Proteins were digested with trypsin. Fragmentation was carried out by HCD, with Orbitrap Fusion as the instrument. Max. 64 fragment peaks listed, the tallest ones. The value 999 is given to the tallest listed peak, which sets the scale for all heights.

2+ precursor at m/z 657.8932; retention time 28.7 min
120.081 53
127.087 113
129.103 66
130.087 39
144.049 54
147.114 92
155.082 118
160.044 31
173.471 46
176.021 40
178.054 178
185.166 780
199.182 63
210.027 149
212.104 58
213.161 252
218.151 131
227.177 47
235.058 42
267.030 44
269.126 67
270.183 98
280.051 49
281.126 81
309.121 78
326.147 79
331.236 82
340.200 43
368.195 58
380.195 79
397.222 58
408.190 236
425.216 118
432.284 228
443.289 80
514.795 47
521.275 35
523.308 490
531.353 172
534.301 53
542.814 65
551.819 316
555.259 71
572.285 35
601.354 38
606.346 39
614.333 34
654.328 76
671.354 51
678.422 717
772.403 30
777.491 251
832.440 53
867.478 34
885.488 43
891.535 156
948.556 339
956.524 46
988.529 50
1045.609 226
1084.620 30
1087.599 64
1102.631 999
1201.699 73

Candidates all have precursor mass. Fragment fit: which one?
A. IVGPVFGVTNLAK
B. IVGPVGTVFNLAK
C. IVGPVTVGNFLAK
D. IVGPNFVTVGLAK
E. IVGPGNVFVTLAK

Option E.

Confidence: 99%
Matched peaks: y1 147.114 | y2 218.151 | y3 331.236 | y4 432.284 | y5 531.353 | y6 678.422 | y7 777.491 | y8 891.535 | y9 948.556 | y10 1045.609 | y10^2 523.308 | y11 1102.631 | y11^2 551.819 | y12 1201.699 | y12^2 601.354 | b2 213.161 | b3 270.183 | y1-H2O 129.103 | y1-NH3 130.087 | y10-NH3^2 514.795 | y11-H2O 1084.620 | y11-H2O^2 542.814 | b6-NH3 521.275 | a2 185.166 | GP-CO internal 127.087 | GP internal 155.082 | GPG internal 212.104 | PGN internal 269.126 | GPGN internal 326.147 | PGNV internal 368.195 | PGNVFV internal 614.333 | imm. F 120.081